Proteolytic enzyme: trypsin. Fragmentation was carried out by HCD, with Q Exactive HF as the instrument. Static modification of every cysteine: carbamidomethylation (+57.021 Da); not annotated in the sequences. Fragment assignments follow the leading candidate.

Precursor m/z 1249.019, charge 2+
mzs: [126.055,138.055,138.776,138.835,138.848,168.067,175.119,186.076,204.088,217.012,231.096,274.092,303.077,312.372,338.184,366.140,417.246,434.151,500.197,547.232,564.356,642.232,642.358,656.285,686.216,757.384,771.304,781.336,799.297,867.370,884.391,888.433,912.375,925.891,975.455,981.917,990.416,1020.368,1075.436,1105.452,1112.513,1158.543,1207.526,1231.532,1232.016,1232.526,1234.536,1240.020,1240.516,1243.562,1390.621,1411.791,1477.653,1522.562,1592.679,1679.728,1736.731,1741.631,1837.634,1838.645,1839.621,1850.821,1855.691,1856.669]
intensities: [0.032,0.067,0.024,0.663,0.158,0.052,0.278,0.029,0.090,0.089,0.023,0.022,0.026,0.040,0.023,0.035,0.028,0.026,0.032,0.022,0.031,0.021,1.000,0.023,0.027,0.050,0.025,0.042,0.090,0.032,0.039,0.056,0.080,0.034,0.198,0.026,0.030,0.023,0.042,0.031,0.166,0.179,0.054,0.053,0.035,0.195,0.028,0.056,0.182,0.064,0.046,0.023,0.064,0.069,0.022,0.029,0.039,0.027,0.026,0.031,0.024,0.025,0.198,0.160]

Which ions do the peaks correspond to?
y1	175.12
y3	417.25
y5	642.36
y6	757.38
y7	888.43
y8	975.46
y9	1112.51
y10	1243.56
y11	1390.62
y12	1477.65
y13	1592.68
y14	1679.73
y15	1736.73
y16++	925.89
y17++	990.42
y19++	1105.45
b10	1020.37
b14	1522.56
b17	1855.69
b5-H2O	500.20
b17-NH3	1838.65
precursor-H2O++	1240.02
precursor-NH3++	1240.52
int ET	231.10

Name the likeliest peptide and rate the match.
1) ASETEENGSDSFMHSMDPQLER (confidence 99%)

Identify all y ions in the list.
y1, y3, y5, y6, y7, y8, y9, y10, y11, y12, y13, y14, y15, y16, y17 and y19.

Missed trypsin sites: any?
None present.

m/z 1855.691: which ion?
The m/z 1855.691 peak is b17, meaning the first 17 residues (ASETEENGSDSFMHSMD), charge 1+.

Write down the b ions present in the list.
b10, b14 and b17.